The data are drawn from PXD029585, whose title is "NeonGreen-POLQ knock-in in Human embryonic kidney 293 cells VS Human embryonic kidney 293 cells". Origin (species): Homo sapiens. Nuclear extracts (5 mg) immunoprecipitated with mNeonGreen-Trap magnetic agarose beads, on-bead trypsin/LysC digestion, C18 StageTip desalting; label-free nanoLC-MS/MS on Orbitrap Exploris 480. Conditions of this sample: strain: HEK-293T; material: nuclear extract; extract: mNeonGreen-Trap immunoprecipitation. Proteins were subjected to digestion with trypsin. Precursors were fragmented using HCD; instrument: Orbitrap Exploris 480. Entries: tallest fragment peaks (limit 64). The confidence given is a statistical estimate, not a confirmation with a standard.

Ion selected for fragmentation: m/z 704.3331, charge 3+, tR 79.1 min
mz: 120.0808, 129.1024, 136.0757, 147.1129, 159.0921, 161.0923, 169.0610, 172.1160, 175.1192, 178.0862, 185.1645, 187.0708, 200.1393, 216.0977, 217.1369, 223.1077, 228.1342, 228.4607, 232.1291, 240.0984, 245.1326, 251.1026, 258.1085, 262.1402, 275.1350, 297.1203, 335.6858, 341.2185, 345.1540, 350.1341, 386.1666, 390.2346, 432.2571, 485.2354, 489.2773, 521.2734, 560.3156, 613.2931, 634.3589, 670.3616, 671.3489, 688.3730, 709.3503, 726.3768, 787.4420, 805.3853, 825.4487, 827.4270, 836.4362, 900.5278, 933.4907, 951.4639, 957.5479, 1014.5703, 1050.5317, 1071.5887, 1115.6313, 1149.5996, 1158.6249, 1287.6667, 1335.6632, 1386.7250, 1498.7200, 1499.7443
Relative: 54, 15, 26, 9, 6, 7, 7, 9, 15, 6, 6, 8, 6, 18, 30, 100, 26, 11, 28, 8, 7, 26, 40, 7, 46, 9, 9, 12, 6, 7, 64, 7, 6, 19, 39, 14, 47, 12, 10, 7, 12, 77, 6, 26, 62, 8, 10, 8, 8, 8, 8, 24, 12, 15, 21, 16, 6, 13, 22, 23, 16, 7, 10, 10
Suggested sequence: SYFSQYGEVVDCVIMKDK
Probability: 99%
Mods: none; Monoisotopic mass: 2109.9751 Da; Precursor error: +1.1 ppm; Cleavages seen: 12 of 17; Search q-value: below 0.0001; Protein match: DAZ-associated protein 1 (DAZAP1, Q96EP5); Measured neutral mass: 2109.977 Da
Explained peaks:
147.1129: y1+
262.1402: y2+
390.2346: y3+
521.2734: y4+
634.3589: y5+
836.4362: y7+
951.4639: y8+
1050.5317: y9+
1149.5996: y10+
1335.6632: y12+
1498.7200: y13+
251.1026: b2+
129.1024: y1-H2O+
805.3853: y14-NH3++
223.1077: a2+
350.1341: YGE internal
120.0808: imm(F)
136.0757: imm(Y)